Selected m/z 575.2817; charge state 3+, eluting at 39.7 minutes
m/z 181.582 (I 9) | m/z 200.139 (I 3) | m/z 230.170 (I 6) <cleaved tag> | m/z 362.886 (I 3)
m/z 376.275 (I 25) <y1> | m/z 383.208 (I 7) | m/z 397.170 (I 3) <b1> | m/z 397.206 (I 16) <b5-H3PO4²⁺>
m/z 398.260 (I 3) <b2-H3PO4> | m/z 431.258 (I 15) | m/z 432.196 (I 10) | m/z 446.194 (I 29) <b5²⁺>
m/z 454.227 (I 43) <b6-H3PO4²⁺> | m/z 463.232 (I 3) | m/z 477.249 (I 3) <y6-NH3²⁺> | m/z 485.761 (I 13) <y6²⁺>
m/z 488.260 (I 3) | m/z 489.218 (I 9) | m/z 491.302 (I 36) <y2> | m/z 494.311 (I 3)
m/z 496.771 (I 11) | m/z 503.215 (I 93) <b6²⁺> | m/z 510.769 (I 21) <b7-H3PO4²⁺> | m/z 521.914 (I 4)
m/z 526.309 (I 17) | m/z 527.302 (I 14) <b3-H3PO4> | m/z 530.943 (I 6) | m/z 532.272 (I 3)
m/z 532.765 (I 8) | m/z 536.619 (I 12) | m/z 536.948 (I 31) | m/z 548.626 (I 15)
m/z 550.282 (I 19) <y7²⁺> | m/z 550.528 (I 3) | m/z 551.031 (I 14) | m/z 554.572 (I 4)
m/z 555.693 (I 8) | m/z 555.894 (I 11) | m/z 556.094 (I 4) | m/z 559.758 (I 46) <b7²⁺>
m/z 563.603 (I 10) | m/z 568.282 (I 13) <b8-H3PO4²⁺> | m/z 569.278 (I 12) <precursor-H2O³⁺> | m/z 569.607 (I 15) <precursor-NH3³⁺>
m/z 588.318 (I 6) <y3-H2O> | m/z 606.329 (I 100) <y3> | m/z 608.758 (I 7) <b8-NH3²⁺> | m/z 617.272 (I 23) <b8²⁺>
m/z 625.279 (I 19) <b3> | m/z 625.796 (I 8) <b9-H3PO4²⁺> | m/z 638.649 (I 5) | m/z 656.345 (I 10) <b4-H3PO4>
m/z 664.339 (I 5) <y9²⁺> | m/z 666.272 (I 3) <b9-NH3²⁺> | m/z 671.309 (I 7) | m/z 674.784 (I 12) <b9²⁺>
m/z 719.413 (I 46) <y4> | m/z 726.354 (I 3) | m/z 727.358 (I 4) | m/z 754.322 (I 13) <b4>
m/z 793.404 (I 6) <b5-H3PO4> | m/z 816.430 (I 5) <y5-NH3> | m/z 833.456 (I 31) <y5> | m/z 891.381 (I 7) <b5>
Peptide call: [TMT6plex]-S[Phospho]VEEHNIDDK[TMT6plex], near certain
Chemical formula: C64[13C]8H117N16[15N]2O28P; Monoisotopic mass: 1722.8231 Da; Precursor error: +0.1 ppm; Bonds covered: 8 of 9; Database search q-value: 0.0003; Protein's organism: Plasmodium falciparum

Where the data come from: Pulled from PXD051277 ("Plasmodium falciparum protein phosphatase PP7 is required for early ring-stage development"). Source species: Plasmodium falciparum 3D7. The sample: strain: 3D7 DiCre PP7-HA:loxP; material: schizonts (saponin-lysed parasite pellet); medium: RPMI 1640 with Albumax II in human erythrocytes; extract: SMOAC phosphopeptide enrichment, basic reversed-phase fractionation; tmt channels: vehicle (DMSO) vs rapamycin-induced PP7 disruption, 5 each; fraction: fraction 4. The proteins had been digested by trypsin. Instrument: Orbitrap Eclipse; fragmentation: CID.